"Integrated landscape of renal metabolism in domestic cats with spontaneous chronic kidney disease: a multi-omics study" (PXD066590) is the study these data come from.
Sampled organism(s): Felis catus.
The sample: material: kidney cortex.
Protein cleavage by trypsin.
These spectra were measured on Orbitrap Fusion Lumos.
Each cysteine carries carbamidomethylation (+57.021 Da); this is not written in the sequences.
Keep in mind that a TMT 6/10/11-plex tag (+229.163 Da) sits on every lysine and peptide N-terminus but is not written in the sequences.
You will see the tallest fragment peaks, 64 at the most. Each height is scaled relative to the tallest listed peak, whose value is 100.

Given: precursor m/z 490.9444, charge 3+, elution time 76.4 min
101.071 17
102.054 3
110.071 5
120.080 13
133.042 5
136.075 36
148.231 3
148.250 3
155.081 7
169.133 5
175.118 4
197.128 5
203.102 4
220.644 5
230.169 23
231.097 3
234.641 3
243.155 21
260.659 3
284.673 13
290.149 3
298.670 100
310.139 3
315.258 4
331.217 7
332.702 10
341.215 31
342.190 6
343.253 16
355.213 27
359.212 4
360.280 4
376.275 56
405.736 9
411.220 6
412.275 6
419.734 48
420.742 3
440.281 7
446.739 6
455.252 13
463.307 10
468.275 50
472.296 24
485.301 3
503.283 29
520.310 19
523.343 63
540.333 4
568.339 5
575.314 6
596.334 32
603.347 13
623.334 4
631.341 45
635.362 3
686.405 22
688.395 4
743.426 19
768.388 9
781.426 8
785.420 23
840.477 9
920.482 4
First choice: ICQPGYFK [0.99]
Modifications: only the fixed ones | Mass error: +0.5 ppm | Bond coverage: 7 of 7 | From protein: EGF-like domain-containing protein (LRP2, A0ABI8A380) | Measured neutral mass: 1469.811 Da
Assignments:
mz,ion
101.071,immonium Q
120.080,immonium F
133.042,immonium C(cam)
136.075,immonium Y
230.169,whole tag
315.258,a1
343.253,b1
376.275,y1
420.742,y5++
503.283,b2
523.343,y2
603.347,a3
631.341,b3
686.405,y3
743.426,y4
768.388,b5-NH3
785.420,b5
840.477,y5